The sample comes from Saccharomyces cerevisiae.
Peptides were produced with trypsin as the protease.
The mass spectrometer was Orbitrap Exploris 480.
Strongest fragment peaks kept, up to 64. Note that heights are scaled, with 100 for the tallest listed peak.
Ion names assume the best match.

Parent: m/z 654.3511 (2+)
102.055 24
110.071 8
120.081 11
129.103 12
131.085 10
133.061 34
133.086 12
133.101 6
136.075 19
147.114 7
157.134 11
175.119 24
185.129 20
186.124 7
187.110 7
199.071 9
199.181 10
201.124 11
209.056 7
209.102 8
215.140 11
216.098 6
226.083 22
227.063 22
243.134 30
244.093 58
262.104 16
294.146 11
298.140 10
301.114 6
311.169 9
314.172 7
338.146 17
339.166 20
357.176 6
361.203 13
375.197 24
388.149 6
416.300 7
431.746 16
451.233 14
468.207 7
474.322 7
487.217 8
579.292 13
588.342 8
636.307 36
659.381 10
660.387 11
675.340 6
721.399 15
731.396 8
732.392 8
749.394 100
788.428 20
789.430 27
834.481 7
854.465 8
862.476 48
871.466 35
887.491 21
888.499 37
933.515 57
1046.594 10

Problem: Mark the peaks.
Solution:
133.061  y1
262.104  y2
209.102  b2
338.146  b3
451.233  b4
579.292  b5
636.307  b6
749.394  b7
375.197  b7(2+)
862.476  b8
431.746  b8(2+)
933.515  b9
1046.594  b10
244.093  y2-18
357.176  y3-18
731.396  b7-18
721.399  a7
834.481  a8
157.134  IA-28 internal
185.129  IA internal
215.140  EI-28 internal
243.134  EI internal
314.172  ALE internal
102.055  imm E
110.071  imm H

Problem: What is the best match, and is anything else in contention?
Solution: AHEIQGIIALEN (confidence 99%)

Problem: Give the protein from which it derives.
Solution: Probable 2-methylcitrate dehydratase (PDH1, Q12428), residues 179 to 190.